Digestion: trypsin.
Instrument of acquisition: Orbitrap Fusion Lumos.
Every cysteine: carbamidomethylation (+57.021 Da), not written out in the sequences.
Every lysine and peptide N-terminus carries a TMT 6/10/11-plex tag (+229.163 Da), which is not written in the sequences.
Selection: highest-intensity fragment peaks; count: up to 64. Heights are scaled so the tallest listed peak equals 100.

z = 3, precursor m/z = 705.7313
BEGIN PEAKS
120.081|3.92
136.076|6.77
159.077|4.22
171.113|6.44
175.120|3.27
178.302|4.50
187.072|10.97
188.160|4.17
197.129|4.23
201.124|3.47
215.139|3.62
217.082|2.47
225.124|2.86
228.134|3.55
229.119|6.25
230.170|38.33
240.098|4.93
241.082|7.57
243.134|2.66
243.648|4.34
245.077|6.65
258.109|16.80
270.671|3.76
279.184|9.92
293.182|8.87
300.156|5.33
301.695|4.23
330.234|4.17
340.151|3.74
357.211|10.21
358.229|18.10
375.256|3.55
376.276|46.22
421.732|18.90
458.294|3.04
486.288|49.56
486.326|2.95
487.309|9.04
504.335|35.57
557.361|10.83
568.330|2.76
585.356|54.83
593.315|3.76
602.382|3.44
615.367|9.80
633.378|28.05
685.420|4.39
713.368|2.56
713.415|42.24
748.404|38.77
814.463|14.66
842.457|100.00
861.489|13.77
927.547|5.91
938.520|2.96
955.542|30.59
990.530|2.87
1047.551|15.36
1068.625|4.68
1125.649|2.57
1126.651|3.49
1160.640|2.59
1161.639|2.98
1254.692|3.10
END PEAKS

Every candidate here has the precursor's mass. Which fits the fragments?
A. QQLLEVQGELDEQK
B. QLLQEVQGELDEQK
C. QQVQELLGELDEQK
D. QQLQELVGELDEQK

C: QQVQELLGELDEQK.

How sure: almost certain
Matched peaks: 159.077 (internal GE-CO), 171.113 (internal LG), 187.072 (internal GE), 201.124 (internal LD-CO), 215.139 (internal EL-CO), 217.082 (internal DE-CO), 225.124 (internal EL-H2O), 228.134 (internal QV), 229.119 (internal LD), 230.170 (whole tag), 240.098 (internal QE-H2O), 243.134 (internal EL), 245.077 (internal DE), 258.109 (internal QE), 300.156 (internal LGE), 330.234 (a1), 358.229 (b1), 376.276 (y1), 458.294 (a2), 486.288 (b2), 486.326 (y2-H2O), 487.309 (y2-NH3), 504.335 (y2), 557.361 (a3), 568.330 (b3-NH3), 585.356 (b3), 615.367 (y3-H2O), 633.378 (y3), 685.420 (a4), 713.415 (b4), 748.404 (y4), 814.463 (a5), 842.457 (b5), 861.489 (y5), 927.547 (a6), 938.520 (b6-NH3), 955.542 (b6), 990.530 (y6), 1047.551 (y7), 1068.625 (b7), 1125.649 (b8), 1126.651 (b8 13C), 1160.640 (y8), 1161.639 (y8 13C), 1254.692 (b9)